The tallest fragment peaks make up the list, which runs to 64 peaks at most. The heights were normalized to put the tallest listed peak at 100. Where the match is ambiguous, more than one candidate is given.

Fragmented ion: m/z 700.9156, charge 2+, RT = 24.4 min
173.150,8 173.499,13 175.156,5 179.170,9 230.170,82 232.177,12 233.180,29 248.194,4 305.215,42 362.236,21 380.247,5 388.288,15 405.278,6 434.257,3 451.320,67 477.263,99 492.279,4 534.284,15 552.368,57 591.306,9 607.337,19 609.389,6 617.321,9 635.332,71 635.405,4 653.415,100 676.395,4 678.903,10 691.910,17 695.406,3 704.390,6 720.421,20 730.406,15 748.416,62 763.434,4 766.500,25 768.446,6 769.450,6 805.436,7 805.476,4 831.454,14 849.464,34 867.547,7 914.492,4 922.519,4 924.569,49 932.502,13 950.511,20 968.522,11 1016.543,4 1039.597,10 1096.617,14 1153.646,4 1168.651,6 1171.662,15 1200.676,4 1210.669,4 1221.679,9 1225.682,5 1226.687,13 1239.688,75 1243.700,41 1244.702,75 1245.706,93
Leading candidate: (+304.21)-ENSITTK(+304.21) - 45% / (+304.21)-ENSLTTK(+304.21) - 45%
Neutral mass: 1399.817 Da
Assignments, assuming the first: 305.215 whole tag | 434.257 b(1) | 451.320 y(1) | 552.368 y(2) | 607.337 a(3) | 617.321 b(3)-H2O | 635.332 b(3) | 635.405 y(3)-H2O | 653.415 y(3) | 691.910 p-H2O²⁺ | 720.421 a(4) | 730.406 b(4)-H2O | 748.416 b(4) | 766.500 y(4) | 831.454 b(5)-H2O | 849.464 b(5) | 922.519 a(6) | 932.502 b(6)-H2O | 950.511 b(6)

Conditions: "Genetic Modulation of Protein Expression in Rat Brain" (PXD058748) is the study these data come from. Species of origin: Rattus norvegicus. Conditions of this sample: material: whole brain. Digest: trypsin. Fragmentation by HCD; spectra measured on Orbitrap Fusion.